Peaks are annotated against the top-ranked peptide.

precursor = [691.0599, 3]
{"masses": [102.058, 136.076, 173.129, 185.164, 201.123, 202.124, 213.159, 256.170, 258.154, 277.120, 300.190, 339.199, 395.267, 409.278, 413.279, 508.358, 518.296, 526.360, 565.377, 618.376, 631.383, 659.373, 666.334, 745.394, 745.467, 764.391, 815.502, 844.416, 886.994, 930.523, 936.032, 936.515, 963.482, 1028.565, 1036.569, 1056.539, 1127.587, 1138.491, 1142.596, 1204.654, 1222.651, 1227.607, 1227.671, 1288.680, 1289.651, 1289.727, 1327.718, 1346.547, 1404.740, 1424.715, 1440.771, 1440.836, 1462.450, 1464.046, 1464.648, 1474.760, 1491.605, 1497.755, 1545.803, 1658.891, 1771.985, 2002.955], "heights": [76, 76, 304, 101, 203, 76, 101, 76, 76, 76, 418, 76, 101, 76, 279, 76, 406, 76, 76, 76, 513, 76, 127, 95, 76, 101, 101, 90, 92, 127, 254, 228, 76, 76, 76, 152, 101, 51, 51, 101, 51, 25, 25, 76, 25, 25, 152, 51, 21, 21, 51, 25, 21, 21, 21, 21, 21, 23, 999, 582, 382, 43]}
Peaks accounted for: 518.296 is y4, 631.383 is y5, 815.502 is y7, 930.523 is y8, 1288.680 is y11, 1545.803 is y14, 1658.891 is y15, 1771.985 is y16, 936.032 is y17^2, 201.123 is b2, 300.190 is b3, 413.279 is b4, 526.360 is b5, 1327.718 is b13, 1440.771 is b14, 764.391 is y14-H2O^2, 395.267 is b4-H2O, 508.358 is b5-H2O, 565.377 is b6-H2O, 173.129 is a2, 185.164 is internal-LV-CO, 213.159 is internal-LV
Proposed peptide: SLVLLGSIDDKDAIITIER
P(correct): 99%
Theoretical neutral mass: 2070.1572 Da | Mass error: +0.3 ppm | Share of listed intensity explained: 68% | Bonds covered: 10 of 18 | Order taken from the database: S1-L2, G6-I8, D9-K11, T16-R19

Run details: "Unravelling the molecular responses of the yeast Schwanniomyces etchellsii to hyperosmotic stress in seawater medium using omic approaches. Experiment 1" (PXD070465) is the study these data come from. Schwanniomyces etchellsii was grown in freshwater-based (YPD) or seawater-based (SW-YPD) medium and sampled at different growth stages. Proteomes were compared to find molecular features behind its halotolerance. Experimental condition: organism: Schwanniomyces etchellsii; strain: CECT 11406; material: yeast cells. Proteolysis: trypsin. Which instrument? TripleTOF 6600+.